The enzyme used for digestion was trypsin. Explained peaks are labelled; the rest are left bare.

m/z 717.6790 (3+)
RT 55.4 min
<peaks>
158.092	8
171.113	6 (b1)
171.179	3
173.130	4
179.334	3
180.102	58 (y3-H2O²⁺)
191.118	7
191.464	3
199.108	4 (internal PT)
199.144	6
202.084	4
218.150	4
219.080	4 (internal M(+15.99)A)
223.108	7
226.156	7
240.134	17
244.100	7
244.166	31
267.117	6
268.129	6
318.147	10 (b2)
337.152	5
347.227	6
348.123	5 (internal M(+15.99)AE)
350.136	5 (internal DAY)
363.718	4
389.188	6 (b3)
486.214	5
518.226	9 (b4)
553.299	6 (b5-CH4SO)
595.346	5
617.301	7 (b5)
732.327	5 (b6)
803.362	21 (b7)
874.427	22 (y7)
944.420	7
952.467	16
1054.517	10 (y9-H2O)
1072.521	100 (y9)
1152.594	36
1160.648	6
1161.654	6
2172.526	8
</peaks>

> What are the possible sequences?
1. (+57.02)-LM(+15.99)AEVDAYIPTPERDTEK (confidence 90%)

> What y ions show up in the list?
y7 and y9.

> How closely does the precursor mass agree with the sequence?
Expected m/z 717.6807; deviation -2.3 ppm.

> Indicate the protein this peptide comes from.
Elongation factor Tu (tuf, P56003, Helicobacter pylori), residues 197 to 214.